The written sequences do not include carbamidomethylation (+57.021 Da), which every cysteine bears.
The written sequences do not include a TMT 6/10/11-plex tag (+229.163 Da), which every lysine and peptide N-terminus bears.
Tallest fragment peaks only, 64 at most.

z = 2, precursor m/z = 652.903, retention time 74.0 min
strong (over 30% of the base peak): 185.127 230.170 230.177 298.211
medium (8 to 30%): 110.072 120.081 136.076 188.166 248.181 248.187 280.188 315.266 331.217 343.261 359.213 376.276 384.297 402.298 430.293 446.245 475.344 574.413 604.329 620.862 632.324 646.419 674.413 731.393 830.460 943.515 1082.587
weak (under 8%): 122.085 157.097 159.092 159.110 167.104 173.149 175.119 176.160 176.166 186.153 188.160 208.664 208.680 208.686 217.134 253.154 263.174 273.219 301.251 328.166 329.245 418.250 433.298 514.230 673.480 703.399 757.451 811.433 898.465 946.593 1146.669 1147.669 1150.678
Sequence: ESWVVVK [almost certain]
Monoisotopic mass: 1303.7906 Da | Explained intensity: 40% | Cleavages seen: 6 of 6 | Organism: Homo sapiens | Neutral mass: 1303.791 Da
Annotation:
- int. VVV, 298.211
- whole tag, 230.170
- y1, 376.276
- b4, 731.393
- b3, 632.324
- b5, 830.460
- b1, 359.213
- b2, 446.245
- y2, 475.344
- y3, 574.413
- a3, 604.329
- a1, 331.217
- y4, 673.480
- a4, 703.399
- imm. W, 159.092
- a2, 418.250
- y6, 946.593

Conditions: Derived from Homo sapiens. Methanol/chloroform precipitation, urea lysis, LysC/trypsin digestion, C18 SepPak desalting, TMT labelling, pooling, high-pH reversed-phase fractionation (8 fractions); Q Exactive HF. Sample details: run type: fraction series; material: cells; fraction: 6. The sample was digested using trypsin. The measurements used Q Exactive HF as the mass spectrometer and HCD for fragmentation.